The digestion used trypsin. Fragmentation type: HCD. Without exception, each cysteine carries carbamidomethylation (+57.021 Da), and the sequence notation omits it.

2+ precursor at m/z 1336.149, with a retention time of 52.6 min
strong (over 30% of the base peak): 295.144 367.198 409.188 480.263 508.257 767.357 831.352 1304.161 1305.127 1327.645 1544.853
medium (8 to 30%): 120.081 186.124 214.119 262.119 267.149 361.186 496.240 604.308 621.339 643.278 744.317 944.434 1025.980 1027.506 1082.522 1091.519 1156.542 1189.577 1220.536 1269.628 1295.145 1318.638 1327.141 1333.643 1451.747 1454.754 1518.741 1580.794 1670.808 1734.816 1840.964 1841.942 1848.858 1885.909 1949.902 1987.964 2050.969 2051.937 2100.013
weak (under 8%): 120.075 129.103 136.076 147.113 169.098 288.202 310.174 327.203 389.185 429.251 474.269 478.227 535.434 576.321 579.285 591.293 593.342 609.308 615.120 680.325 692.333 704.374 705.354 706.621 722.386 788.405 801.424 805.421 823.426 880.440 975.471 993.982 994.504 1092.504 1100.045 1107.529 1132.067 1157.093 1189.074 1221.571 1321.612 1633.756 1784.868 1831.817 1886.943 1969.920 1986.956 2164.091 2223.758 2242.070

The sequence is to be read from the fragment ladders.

The precursor sits at m/z 1336.149 with charge 2+, so the neutral mass is 2670.283 Da.

y series, C-terminal end first, starting from the mass of water plus a proton (19.018):
y1 147.113: +128.095 = K
y2 310.174: +163.061 = Y
y3 367.198: +57.024 = G
y4 496.240: +129.042 = E
y5 643.278: +147.038 = M(+15.99)
y6 744.317: +101.039 = T
y7 831.352: +87.035 = S
y8 944.434: +113.082 = L/I
y9 1091.519: +147.085 = F
y11 1333.643: +242.124 = a gap, perhaps E + L/I, or K + N
y13 1518.741: +185.098 = a gap, perhaps A + N, or G + K, or G + Q
y14 1633.756: +115.015 = D
y15 1734.816: +101.060 = T
y16 1848.858: +114.042 = N
y17 1949.902: +101.044 = T
y18 2050.969: +101.067 = T
Taking the last y ion from MH+ leaves 620.32 = a gap, left open

In the b series, reading runs from the N-terminus and begins at a proton (1.007):
b2 295.144: +294.137 = a gap consistent with F + F
b3 409.188: +114.044 = N
b4 508.257: +99.069 = V
b5 621.339: +113.082 = L/I
b6 722.386: +101.047 = T
b7 823.426: +101.040 = T
b? 1451.747: +628.321 = a gap, left open
b? 1580.794: +129.047 = E
b? 1840.964: +260.170 = a gap, perhaps F + L/I

Joining the ladders at b 1451.747 and y 1333.643: 113.09 = L/I

So far the sequence reads <gap 294.137>NVLTTNTD<gap 185.098>LEFLSTM[Oxidation]EGYK, with masses in place of the unread parts. Each L may be isoleucine.

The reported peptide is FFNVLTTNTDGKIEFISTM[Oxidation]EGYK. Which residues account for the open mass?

- FF: calculated 294.137, observed 294.137
- GK: calculated 185.116, observed 185.098
The peptide's calculated mass is 2670.289 Da.

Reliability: high, 99%
Labelled peaks: 147.11 (y1), 310.17 (y2), 367.20 (y3), 496.24 (y4), 643.28 (y5), 744.32 (y6), 831.35 (y7), 944.43 (y8), 1091.52 (y9), 1220.54 (y10), 1333.64 (y11), 1518.74 (y13), 1633.76 (y14), 1734.82 (y15), 1848.86 (y16), 1949.90 (y17), 975.47 (y17 2+), 2050.97 (y18), 1025.98 (y18 2+), 1082.52 (y19 2+), 1132.07 (y20 2+), 1189.07 (y21 2+), 295.14 (b2), 409.19 (b3), 508.26 (b4), 621.34 (b5), 722.39 (b6), 823.43 (b7), 1451.75 (b13), 1580.79 (b14), 1840.96 (b16), 129.10 (y1-H2O), 478.23 (y4-H2O), 680.33 (y6-CH4SO), 767.36 (y7-CH4SO), 880.44 (y8-CH4SO), 1027.51 (y9-CH4SO), 1156.54 (y10-CH4SO), 1269.63 (y11-CH4SO), 1454.75 (y13-CH4SO), 1784.87 (y16-CH4SO), 1831.82 (y16-NH3), 1885.91 (y17-CH4SO), 1986.96 (y18-CH4SO), 993.98 (y18-CH4SO 2+), 604.31 (b5-NH3), 704.37 (b6-H2O), 705.35 (b6-NH3), 805.42 (b7-H2O), 267.15 (a2), 480.26 (a4), 593.34 (a5), 1327.14 (precursor-H2O 2+), 1327.65 (precursor-NH3 2+), 186.12 (GK internal), 214.12 (NV internal), 262.12 (FN internal), 327.20 (NVL internal), 361.19 (FNV internal), 474.27 (FNVL internal), 120.08 (immonium F), 136.08 (immonium Y), 1189.58 (y21 2+ 13C), 1987.96 (y18-CH4SO 13C)